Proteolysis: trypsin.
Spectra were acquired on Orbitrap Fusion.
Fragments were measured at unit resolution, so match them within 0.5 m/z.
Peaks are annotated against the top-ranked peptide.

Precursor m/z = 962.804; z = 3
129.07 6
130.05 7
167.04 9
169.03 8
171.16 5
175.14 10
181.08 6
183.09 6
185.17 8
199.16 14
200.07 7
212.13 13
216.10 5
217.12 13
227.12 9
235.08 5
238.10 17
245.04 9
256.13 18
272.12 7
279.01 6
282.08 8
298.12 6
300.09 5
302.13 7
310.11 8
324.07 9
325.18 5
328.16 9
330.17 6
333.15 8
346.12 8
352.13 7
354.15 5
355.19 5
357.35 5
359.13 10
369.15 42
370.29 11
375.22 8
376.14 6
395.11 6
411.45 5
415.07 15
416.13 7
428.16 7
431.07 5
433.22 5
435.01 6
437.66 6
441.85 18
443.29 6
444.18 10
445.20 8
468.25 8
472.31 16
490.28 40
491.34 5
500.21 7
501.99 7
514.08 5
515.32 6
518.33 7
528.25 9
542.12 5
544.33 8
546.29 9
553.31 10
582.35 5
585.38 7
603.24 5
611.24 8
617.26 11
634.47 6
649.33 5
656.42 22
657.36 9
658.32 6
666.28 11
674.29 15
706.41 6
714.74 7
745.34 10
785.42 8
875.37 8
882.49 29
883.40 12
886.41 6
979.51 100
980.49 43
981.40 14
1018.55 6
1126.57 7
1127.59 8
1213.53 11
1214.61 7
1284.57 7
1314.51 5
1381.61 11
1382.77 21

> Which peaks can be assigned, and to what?
175.14 = y1, 185.17 = y3++ or b2-H2O, 282.08 = b3-H2O, 300.09 = b3, 369.15 = y3, 370.29 = y3 M+1, 441.85 = y8++, 490.28 = y9++, 585.38 = y5, 656.42 = y6, 657.36 = y6 M+1, 674.29 = b7, 785.42 = y7, 882.49 = y8, 883.40 = y8 M+1, 979.51 = y9, 980.49 = y9 M+1, 1126.57 = y10, 1213.53 = y11, 1214.61 = y11 M+1, 1284.57 = y12, 1381.61 = y13

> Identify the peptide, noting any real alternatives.
DSPFGGLPTFSLAQSPASFPPEASEPPR
Est. probability: 0.99